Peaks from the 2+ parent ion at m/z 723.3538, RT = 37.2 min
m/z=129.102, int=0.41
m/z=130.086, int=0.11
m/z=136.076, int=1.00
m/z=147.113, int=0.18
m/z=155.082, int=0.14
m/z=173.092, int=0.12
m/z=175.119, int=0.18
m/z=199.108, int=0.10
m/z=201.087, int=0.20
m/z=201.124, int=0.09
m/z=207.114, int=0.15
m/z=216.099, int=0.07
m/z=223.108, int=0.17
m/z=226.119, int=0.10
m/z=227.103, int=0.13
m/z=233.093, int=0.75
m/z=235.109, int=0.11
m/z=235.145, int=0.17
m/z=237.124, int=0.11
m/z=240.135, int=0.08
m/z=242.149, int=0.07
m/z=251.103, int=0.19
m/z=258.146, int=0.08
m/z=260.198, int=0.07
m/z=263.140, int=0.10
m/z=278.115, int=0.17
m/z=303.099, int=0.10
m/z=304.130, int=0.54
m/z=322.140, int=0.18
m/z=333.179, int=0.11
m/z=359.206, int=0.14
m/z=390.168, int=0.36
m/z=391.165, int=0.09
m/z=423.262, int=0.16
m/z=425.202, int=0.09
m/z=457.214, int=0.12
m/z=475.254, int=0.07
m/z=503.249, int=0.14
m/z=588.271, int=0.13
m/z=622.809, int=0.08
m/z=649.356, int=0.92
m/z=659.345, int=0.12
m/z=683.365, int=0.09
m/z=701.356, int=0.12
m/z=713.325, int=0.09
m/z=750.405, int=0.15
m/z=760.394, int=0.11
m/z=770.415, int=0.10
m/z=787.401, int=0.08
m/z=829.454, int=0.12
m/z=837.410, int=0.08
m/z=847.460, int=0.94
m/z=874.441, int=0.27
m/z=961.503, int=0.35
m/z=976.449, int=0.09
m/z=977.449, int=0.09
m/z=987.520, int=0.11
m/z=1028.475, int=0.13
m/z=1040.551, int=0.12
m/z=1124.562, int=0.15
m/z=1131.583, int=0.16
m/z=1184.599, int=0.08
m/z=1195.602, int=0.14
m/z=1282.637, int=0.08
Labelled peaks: 147.113 y1, 260.198 y2, 423.262 y3, 649.356 y5, 750.405 y6, 847.460 y7, 961.503 y8, 1124.562 y9, 1195.602 y10, 1282.637 y11, 251.103 b2, 322.140 b3, 129.102 y1-H2O, 130.086 y1-NH3, 829.454 y7-H2O, 233.093 b2-H2O, 304.130 b3-H2O, 223.108 a2, 199.108 PT internal, 207.114 AY-CO internal, 227.103 PE internal, 235.109 AY internal, 278.115 YN internal, 390.168 PEY internal, 425.202 PTPE internal, 503.249 PEYI internal, 588.271 PTPEY internal, 701.356 PTPEYI internal, 136.076 imm Y
Matches: {"YSAYNPTPEYIK": "confident"}
PTMs: none
Calculated mass: 1444.6874 Da
Matched intensity: 67%
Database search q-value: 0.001
Order not shown by the fragments: P8-E9

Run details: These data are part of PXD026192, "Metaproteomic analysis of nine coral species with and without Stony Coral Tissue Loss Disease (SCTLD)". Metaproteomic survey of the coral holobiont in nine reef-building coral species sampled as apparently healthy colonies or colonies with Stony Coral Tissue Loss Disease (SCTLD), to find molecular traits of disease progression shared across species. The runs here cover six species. The enzyme used for digestion was trypsin. For these measurements the instrument was Orbitrap Fusion Lumos.